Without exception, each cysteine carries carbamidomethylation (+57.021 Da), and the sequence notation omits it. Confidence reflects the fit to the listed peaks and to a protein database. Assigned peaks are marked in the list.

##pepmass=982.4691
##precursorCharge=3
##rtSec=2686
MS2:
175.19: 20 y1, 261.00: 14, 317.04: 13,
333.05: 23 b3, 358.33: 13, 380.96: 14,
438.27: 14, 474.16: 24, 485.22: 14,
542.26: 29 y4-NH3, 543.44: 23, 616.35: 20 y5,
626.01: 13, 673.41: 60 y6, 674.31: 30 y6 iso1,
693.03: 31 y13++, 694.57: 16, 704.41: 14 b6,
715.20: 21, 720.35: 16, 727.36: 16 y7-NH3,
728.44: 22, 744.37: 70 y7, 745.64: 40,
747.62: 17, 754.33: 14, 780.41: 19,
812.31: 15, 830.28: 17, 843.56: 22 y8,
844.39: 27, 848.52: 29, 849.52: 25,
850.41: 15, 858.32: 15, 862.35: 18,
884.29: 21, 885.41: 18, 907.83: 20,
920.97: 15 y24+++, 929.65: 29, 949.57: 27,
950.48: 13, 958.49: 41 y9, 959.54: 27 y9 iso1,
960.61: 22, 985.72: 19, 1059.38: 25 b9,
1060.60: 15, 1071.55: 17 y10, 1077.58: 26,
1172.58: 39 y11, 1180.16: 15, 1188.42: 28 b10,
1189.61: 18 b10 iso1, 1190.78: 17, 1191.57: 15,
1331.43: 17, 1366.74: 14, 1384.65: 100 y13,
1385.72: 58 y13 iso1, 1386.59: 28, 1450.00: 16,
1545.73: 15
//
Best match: NAFKNEPEEEPYLPDTIDVAGGQQQR 0.99
Mods: none
Molecular formula: C127H193N35O46
Monoisotopic mass: 2944.3839 Da
Intensity explained: 46%
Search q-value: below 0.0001
Measured neutral mass: 2944.385 Da
Residues whose order the peaks leave open: N1-A2, K4-E6, P7-E9, P11-L13, P14-D15, G22-Q25

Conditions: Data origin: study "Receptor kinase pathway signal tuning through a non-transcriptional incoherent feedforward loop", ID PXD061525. The sample comes from Arabidopsis thaliana. Recorded for this sample: treatment: CLE45 peptide; material: roots; dose: 20 nM; time: 3 h treatment; extract: anti-GFP immunoprecipitate, gel lane 15-250 kDa. The peptides come from proteins digested with trypsin. The data come from Orbitrap Fusion. Fragment m/z values are accurate only to about 0.5.